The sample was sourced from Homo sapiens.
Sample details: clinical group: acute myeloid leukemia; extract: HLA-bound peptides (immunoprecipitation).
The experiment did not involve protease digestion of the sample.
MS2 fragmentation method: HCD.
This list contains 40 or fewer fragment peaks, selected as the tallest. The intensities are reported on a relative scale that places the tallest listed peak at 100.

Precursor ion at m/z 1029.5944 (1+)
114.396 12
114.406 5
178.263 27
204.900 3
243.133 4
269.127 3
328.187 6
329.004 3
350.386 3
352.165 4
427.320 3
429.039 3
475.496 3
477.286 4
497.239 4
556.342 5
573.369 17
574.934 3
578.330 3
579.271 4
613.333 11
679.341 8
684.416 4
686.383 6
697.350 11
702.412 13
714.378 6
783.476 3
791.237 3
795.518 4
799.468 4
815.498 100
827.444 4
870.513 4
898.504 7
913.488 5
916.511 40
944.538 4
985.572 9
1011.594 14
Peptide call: VDLERTIAL, very high
PTMs: none
Chemical formula: C45H80N12O15
Theoretical neutral mass: 1028.5866 Da
Precursor mass error: +0.5 ppm
Bonds covered: 6 of 8
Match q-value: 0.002
Measured neutral mass: 1028.587 Da
Ions assigned:
  815.498 y7
  573.369 y5
  1011.594 parent-H2O
  702.412 y6
  697.350 b6-NH3
  613.333 b5
  898.504 b8
  328.187 b3
  686.383 a6
  714.378 b6
  913.488 y8-NH3
  556.342 y5-NH3
  684.416 y6-H2O
  243.133 int(LE)